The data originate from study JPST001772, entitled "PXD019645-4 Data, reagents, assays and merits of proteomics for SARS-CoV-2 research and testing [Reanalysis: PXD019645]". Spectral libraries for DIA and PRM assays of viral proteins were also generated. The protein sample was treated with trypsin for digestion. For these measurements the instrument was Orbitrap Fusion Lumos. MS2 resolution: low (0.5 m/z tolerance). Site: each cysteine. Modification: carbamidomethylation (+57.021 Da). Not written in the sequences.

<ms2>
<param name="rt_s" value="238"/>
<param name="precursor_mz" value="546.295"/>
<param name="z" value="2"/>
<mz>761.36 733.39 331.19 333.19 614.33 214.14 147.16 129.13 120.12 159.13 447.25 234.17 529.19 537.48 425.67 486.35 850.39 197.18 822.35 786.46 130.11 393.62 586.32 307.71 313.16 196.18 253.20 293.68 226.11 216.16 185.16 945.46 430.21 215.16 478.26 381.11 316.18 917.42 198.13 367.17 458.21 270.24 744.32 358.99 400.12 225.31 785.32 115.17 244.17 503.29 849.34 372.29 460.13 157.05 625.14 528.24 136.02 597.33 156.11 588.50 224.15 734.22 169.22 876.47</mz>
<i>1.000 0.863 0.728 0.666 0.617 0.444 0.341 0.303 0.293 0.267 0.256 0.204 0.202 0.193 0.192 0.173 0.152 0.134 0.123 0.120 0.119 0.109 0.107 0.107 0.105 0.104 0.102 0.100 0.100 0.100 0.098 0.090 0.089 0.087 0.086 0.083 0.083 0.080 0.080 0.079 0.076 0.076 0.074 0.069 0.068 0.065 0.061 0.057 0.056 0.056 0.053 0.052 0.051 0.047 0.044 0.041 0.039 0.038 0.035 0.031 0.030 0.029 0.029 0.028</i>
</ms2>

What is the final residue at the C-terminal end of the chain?
K, that is, lysine.

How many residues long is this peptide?
9 residues in total.

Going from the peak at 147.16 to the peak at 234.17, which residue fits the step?
The distance between the peaks is 87.01, which fits the residue mass of serine (S), 87.03.

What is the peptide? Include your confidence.
LRSEQFPSK
Confidence in the match: 99%

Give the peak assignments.
120.12,immonium F
129.13,y1-H2O
147.16,y1
216.16,y2-H2O
234.17,y2
253.20,b2-NH3
270.24,b2
307.71,b5++
313.16,y3-H2O
331.19,y3
458.21,a4
478.26,y4
486.35,b4
537.48,precursor-H2O++
586.32,a5
597.33,b5-NH3
614.33,b5
744.32,b6-NH3
761.36,b6
822.35,y7
945.46,b8